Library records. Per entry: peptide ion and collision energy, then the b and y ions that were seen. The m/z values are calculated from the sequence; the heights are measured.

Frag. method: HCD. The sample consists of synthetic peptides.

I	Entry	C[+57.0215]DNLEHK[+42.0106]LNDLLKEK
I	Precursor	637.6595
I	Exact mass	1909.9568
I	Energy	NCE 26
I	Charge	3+
|Product m/z|Height|Annotation|
|---:|---:|---:|
|147.113|11|y1|
|276.065|26|b2|
|276.155|13|y2|
|390.108|16|b3|
|404.250|12|y3|
|430.248|5|y7(2+)|
|470.203|26|b7(2+)|
|486.790|3|y8(2+)|
|503.192|4|b4|
|517.334|13|y4|
|526.745|5|b8(2+)|
|571.843|11|y9(2+)|
|583.767|10|b9(2+)|
|630.419|12|y5|
|640.372|28|y10(2+)|
|641.280|25|b10(2+)|
|697.822|5|b11(2+)|
|704.893|29|y11(2+)|
|745.445|19|y6|
|761.435|35|y12(2+)|
|818.457|100|y13(2+)|
|859.488|35|y7|
|875.970|41|y14(2+)|
|882.933|12|b14(2+)|
|939.399|5|b7|
|972.572|14|y8|
END

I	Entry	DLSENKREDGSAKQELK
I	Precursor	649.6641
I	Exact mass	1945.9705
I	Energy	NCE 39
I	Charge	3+
|Product m/z|Height|Annotation|
|---:|---:|---:|
|147.113|82|y1|
|229.118|71|b2|
|260.197|76|y2|
|316.150|12|b3|
|389.239|18|y3|
|430.745|6|y8(2+)|
|486.741|6|b8(2+)|
|517.298|24|y4|
|544.254|12|b9(2+)|
|645.393|12|y5|
|687.331|6|b6|
|694.878|12|y12(2+)|
|715.847|12|b13(2+)|
|751.900|29|y13(2+)|
|816.421|24|y14(2+)|
|844.398|12|b15(2+)|
|859.937|100|y15(2+)|
|1087.501|6|b9|
END

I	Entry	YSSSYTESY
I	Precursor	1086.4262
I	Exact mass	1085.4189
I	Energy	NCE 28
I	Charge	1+
|Product m/z|Height|Annotation|
|---:|---:|---:|
|182.081|27|y1|
|251.103|97|b2|
|269.113|100|y2|
|338.135|38|b3|
|398.156|25|y3|
|425.167|72|b4|
|499.203|57|y4|
|588.230|45|b5|
|662.267|42|y5|
|689.278|50|b6|
|749.299|8|y6|
|818.320|80|b7|
|836.331|10|y7|
|905.352|42|b8|
|923.363|7|y8|
END

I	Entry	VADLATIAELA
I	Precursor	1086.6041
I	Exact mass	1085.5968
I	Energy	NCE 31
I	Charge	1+
|Product m/z|Height|Annotation|
|---:|---:|---:|
|171.113|12|b2|
|286.140|88|b3|
|399.224|58|b4|
|470.261|70|b5|
|571.309|100|b6|
|684.393|44|b7|
|755.430|40|b8|
|884.472|19|b9|
END

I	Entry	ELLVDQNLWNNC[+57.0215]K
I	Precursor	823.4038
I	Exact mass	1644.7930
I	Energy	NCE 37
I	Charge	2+
|Product m/z|Height|Annotation|
|---:|---:|---:|
|147.113|5|y1|
|243.134|100|b2|
|307.143|29|y2|
|356.218|19|b3|
|421.186|26|y3|
|535.229|43|y4|
|721.309|35|y5|
|834.393|13|y6|
|948.436|11|y7|
|1076.494|6|y8|
|1191.521|14|y9|
|1290.590|8|y10|
END

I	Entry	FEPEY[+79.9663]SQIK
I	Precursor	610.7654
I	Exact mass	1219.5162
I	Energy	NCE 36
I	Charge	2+
|Product m/z|Height|Annotation|
|---:|---:|---:|
|147.113|22|y1|
|260.197|9|y2|
|277.118|16|b2|
|388.255|4|y3|
|424.184|2|y6(2+)|
|472.710|100|y7(2+)|
|475.287|11|y4|
|718.317|30|y5|
|847.360|31|y6|
|944.412|57|y7|
END

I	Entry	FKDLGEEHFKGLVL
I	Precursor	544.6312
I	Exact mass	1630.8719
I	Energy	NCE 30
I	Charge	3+
|Product m/z|Height|Annotation|
|---:|---:|---:|
|132.102|100|y1|
|231.170|51|y2|
|276.171|58|b2|
|391.198|27|b3|
|407.253|15|y7(2+)|
|471.774|9|y8(2+)|
|478.727|10|b8(2+)|
|504.282|8|b4|
|529.371|9|y5|
|536.295|5|y9(2+)|
|552.261|2|b9(2+)|
|561.303|3|b5|
|564.806|28|y10(2+)|
|616.309|8|b10(2+)|
|621.348|22|y11(2+)|
|644.820|20|b11(2+)|
|676.439|18|y6|
|678.862|96|y12(2+)|
|690.346|12|b6|
|701.362|55|b12(2+)|
|742.909|35|y13(2+)|
|750.896|38|b13(2+)|
|813.498|8|y7|
|819.388|8|b7|
|942.541|4|y8|
|956.447|10|b8|
|1103.516|3|b9|
END

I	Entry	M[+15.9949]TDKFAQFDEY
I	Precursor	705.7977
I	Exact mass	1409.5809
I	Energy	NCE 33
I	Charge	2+
|Product m/z|Height|Annotation|
|---:|---:|---:|
|182.081|100|y1|
|249.090|41|b2|
|311.124|11|y2|
|355.663|6|b6(2+)|
|364.117|17|b3|
|419.692|14|b7(2+)|
|426.151|4|y3|
|492.212|20|b4|
|493.226|6|b8(2+)|
|550.740|10|b9(2+)|
|639.281|39|b5|
|710.318|47|b6|
|838.376|60|b7|
|985.445|9|b8|
|1047.478|3|y8|
|1100.472|29|b9|
|1162.505|6|y9|
|1229.514|4|b10|
|1263.553|1|y10|
END

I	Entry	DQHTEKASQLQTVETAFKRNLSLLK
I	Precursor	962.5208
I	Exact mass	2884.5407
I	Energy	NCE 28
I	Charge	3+
|Product m/z|Height|Annotation|
|---:|---:|---:|
|147.113|47|y1|
|244.093|11|b2|
|260.197|32|y2|
|373.281|16|y3|
|381.152|84|b3|
|482.199|53|b4|
|611.242|37|b5|
|633.807|21|b11(2+)|
|645.898|21|y11(2+)|
|684.331|16|b12(2+)|
|739.337|37|b6|
|798.387|26|b14(2+)|
|810.374|16|b7|
|848.910|26|b15(2+)|
|884.429|21|b16(2+)|
|931.049|21|y16(2+)|
|1038.594|74|y18(2+)|
|1074.113|100|y19(2+)|
|1138.160|63|y20(2+)|
|1202.682|58|y21(2+)|
|1253.205|68|y22(2+)|
|1313.683|21|b23(2+)|
|1321.735|21|y23(2+)|
END

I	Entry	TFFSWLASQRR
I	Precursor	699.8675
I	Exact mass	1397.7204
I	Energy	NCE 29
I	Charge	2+
|Product m/z|Height|Annotation|
|---:|---:|---:|
|249.123|100|b2|
|396.192|22|b3|
|483.224|12|b4|
|502.275|13|y8(2+)|
|546.311|8|y4|
|575.809|41|y9(2+)|
|617.348|11|y5|
|730.432|12|y6|
|916.511|9|y7|
|1003.543|9|y8|
|1150.612|9|y9|
|1224.616|37|b10|
END